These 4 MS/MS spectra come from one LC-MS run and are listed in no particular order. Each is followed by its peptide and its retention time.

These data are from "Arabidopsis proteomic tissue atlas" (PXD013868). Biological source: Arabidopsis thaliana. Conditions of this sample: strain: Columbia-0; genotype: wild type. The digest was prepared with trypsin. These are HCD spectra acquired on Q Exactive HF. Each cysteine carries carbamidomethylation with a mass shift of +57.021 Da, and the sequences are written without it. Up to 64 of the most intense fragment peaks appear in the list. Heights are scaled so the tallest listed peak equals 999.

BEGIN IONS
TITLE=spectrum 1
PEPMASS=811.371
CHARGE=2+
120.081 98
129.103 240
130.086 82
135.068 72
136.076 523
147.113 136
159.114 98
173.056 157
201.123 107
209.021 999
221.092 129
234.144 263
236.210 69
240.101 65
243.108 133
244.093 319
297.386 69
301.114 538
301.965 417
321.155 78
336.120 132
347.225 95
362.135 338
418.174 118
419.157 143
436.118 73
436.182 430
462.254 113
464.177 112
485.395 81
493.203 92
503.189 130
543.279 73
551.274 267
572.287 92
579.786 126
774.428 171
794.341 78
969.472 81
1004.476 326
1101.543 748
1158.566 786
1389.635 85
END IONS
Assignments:
147.113	y(1)+ +K
234.144	y(2)+ +S
347.225	y(3)+ +L
462.254	y(4)+ +D
774.428	y(7)+ +AQL
1101.543	y(10)+ +PN[Deamidated]D
551.274	y(10)++
1158.566	y(11)+ +G
579.786	y(11)++
173.056	b(2)+ +DG
244.093	b(3)+ +A
301.114	b(4)+ +G
464.177	b(5)+ +Y
129.103	y(1)-H2O+
130.086	y(1)-NH3+
503.189	b(6)-H2O+
436.182	a(5)+
201.123	internal-LS
221.092	internal-GY
136.076	Y immonium
Proposed sequence: DGAGYGPN[Deamidated]DAQLDLSK
P(correct): 0.95
Next best: none in contention
Recorded at 61.7 min

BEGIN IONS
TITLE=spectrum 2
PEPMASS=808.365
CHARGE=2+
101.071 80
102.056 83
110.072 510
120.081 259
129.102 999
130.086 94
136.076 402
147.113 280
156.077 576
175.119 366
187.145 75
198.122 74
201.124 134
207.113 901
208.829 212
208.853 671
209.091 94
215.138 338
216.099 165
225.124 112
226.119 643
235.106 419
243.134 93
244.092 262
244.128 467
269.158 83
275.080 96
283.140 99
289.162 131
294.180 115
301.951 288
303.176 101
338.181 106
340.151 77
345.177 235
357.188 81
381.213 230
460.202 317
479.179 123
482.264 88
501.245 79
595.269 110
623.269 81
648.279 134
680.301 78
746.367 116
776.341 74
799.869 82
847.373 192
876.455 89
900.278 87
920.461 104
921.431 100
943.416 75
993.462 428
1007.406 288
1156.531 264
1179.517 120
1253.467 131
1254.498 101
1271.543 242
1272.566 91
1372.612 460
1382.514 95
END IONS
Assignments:
147.113	y(1)+ +K
294.180	y(2)+ +F
381.213	y(3)+ +S
482.264	y(4)+ +T
746.367	y(6)+ +YT
993.462	y(8)+ +GW[Trp->Kynurenin]
1156.531	y(9)+ +Y
1271.543	y(10)+ +D
1372.612	y(11)+ +T
244.128	b(2)+ +DK
345.177	b(3)+ +T
460.202	b(4)+ +D
623.269	b(5)+ +Y
680.301	b(6)+ +G
129.102	y(1)-H2O+
130.086	y(1)-NH3+
226.119	b(2)-H2O+
595.269	a(5)+
799.869	precursor-NH3++
120.081	F immonium
136.076	Y immonium
Proposed sequence: DKTDYGW[Trp->Kynurenin]YTTSFK
P(correct): 0.85
Next best: none in contention
Recorded at 67.2 min

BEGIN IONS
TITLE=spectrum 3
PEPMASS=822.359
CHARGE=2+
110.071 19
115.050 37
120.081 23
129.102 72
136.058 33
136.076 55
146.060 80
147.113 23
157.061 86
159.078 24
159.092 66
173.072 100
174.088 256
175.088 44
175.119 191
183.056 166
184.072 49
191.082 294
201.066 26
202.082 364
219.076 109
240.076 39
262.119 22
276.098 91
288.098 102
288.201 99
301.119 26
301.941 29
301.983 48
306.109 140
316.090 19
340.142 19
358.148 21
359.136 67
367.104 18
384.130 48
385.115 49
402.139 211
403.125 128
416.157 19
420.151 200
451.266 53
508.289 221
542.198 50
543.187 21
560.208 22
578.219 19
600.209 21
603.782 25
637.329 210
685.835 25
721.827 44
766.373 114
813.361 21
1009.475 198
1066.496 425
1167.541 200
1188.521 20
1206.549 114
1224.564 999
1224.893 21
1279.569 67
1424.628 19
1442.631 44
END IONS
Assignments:
175.119	y(1)+ +R
288.201	y(2)+ +I
451.266	y(3)+ +Y
508.289	y(4)+ +G
637.329	y(5)+ +E
766.373	y(6)+ +E
1009.475	y(8)+ +WG
1066.496	y(9)+ +G
1167.541	y(10)+ +T
1224.564	y(11)+ +G
1442.631	y(12)+ +W[Dioxidation]
721.827	y(12)++
202.082	b(2)+ +NS
420.151	b(3)+ +W[Dioxidation]
578.219	b(5)+ +GT
1206.549	y(11)-H2O+
603.782	y(11)-H2O++
1424.628	y(12)-H2O+
184.072	b(2)-H2O+
402.139	b(3)-H2O+
403.125	b(3)-NH3+
560.208	b(5)-H2O+
174.088	a(2)+
159.078	internal-GT
276.098	internal-W[Dioxidation]G
288.098	internal-SW[Dioxidation]-H2O
306.109	internal-SW[Dioxidation]
136.076	Y immonium
159.092	W immonium
Proposed sequence: NSW[Dioxidation]GTGWGEEGYIR
P(correct): 0.90
Next best: none in contention
Recorded at 69.4 min

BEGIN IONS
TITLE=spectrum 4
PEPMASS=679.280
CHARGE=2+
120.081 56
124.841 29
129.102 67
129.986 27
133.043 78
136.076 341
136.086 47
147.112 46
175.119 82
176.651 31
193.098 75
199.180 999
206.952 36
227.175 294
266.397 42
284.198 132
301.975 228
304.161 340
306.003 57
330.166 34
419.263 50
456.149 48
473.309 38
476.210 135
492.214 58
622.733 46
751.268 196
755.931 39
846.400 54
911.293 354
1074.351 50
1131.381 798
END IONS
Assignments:
175.119	y(1)+ +R
304.161	y(2)+ +E
476.210	y(4)+ +GD
751.268	y(6)+ +CD
911.293	y(7)+ +C
456.149	y(7)++
1074.351	y(8)+ +Y
1131.381	y(9)+ +G
622.733	y(10)++ +I
227.175	b(2)+ +LI
284.198	b(3)+ +G
199.180	a(2)+
133.043	C(cam) immonium
136.076	Y immonium
Proposed sequence: LIGYCCDGDER
P(correct): 0.99
Next best: none in contention
Recorded at 47.5 min